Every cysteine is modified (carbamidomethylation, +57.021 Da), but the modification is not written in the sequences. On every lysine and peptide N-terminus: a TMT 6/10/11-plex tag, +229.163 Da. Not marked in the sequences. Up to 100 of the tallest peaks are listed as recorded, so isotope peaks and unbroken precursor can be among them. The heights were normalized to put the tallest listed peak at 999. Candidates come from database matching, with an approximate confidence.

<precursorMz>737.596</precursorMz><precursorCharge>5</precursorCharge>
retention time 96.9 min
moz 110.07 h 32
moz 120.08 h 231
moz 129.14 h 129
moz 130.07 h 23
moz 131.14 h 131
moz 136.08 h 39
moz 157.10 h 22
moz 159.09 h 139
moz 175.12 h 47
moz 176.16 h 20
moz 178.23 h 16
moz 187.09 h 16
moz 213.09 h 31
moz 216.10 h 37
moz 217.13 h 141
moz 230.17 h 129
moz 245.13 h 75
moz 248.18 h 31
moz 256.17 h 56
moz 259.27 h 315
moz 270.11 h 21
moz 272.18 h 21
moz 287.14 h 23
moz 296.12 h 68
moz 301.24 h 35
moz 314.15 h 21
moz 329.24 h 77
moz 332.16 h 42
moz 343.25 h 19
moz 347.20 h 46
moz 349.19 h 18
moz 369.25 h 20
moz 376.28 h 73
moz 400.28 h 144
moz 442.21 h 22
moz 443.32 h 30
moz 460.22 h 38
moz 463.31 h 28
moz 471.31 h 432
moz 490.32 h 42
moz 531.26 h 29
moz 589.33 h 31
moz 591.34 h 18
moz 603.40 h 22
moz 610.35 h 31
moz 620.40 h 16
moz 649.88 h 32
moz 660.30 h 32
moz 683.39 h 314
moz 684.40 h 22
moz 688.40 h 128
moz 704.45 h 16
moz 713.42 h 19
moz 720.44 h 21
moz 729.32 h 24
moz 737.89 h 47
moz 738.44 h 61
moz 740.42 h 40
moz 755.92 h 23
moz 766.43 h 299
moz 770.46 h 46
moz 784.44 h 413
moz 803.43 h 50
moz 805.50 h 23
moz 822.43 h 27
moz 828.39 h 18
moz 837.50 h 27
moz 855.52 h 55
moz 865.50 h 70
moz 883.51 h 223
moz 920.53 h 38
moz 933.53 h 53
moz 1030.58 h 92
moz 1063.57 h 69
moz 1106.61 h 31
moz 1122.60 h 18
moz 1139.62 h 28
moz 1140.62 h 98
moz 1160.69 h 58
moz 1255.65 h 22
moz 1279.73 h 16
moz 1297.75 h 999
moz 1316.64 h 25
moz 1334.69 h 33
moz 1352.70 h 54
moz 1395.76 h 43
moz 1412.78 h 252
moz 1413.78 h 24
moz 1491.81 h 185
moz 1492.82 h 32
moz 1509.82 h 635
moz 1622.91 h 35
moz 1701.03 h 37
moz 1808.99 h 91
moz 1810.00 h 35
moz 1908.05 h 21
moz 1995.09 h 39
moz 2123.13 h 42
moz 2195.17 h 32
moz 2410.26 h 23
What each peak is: 175.12: y1, 347.20: y3, 589.33: y5, 688.40: y6, 803.43: y7, 1160.69: y8, 1297.75: y9, 1412.78: y10, 1509.82: y11, 1622.91: y12, 1808.99: y13, 1908.05: y14, 1995.09: y15, 2195.17: y17, 2410.26: y19, 329.24: b1, 400.28: b2, 471.31: b3, 683.39: b5, 784.44: b6, 883.51: b7, 1030.58: b8, 1279.73: y9-H2O, 1491.81: y11-H2O, 766.43: b6-H2O, 865.50: b7-H2O, 301.24: a1, 443.32: a3, 855.52: a7, 213.09: PD internal, 216.10: SQ internal, 217.13: FP-CO internal, 245.13: FP internal, 287.14: SQA internal, 314.15: PFS-H2O internal, 332.16: PFS internal, 460.22: PFSQ internal, 531.26: PFSQA internal, 610.35: N[Deamidated]HK internal, 660.30: PFSQAE internal, 822.43: PN[Deamidated]HKD internal, 110.07: imm. H, 120.08: imm. F, 159.09: imm. W, 230.17: whole tag, 129.14: reporter, 131.14: reporter, 684.40: b5 13C, 1413.78: y10 13C, 1492.82: y11-H2O 13C, 1810.00: y13 13C
Possible identities: {"VAAPDTVFPFSQAESVWLPN[Deamidated]HKDVLETAR": 0.99}
Monoisotopic mass: 3682.9401 Da
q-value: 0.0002
Protein match: Pyruvate dehydrogenase E1 component subunit beta (pdhB, P21882)
Measured neutral mass: 3682.944 Da
Stretches of unproven order: P4-D5, P9-F10, S11-Q12, A13-E14, L25-E26, T27-A28

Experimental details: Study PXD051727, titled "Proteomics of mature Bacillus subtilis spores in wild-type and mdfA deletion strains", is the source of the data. This one is from Bacillus subtilis PY79. Sample conditions: strain: PY79; material: mature spores; extract: high pH reversed-phase peptide fraction; fraction: 5. Proteolysis: trypsin. Spectra were acquired on Orbitrap Fusion.